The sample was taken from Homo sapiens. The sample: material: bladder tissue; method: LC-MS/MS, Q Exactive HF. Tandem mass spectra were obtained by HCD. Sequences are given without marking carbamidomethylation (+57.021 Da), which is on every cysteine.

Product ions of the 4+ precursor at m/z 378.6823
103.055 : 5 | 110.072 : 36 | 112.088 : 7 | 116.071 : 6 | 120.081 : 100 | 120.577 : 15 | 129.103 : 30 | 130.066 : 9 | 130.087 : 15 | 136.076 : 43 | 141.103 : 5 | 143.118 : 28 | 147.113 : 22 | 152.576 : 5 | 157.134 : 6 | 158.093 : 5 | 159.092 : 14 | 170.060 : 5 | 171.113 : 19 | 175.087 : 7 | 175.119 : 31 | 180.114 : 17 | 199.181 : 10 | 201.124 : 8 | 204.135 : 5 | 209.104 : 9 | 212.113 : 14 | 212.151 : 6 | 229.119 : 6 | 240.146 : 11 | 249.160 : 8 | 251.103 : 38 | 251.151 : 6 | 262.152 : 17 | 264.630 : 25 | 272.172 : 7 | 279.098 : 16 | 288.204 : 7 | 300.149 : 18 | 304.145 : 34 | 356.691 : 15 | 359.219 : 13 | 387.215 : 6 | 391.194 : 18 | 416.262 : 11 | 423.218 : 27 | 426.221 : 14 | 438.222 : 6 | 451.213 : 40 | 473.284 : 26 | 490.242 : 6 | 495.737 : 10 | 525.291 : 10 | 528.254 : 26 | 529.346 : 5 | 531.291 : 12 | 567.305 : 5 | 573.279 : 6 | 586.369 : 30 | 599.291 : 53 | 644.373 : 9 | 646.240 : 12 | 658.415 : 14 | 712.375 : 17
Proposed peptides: {"RM(+15.99)FADYLAHESR": 0.99}
Modified residues: oxidation on M2
Calculated mass: 1510.6987 Da
Bonds covered: 10 of 11
Organism: Homo sapiens
Neutral mass: 1510.700 Da
Peak identities: 175.119: y(1); 262.152: y(2); 391.194: y(3); 528.254: y(4); 264.630: y(4) 2+; 599.291: y(5); 300.149: y(5) 2+; 712.375: y(6); 356.691: y(6) 2+; 438.222: y(7) 2+; 495.737: y(8) 2+; 304.145: b(2); 152.576: b(2) 2+; 451.213: b(3); 158.093: y(1)-NH3; 240.146: b(2)-CH4SO; 387.215: b(3)-CH4SO; 573.279: b(5)-CH4SO; 423.218: a(3); 209.104: int(AH); 251.103: int(DY-CO); 279.098: int(DY); 110.072: imm(H); 112.088: imm(R-NH3); 120.081: imm(F); 136.076: imm(Y)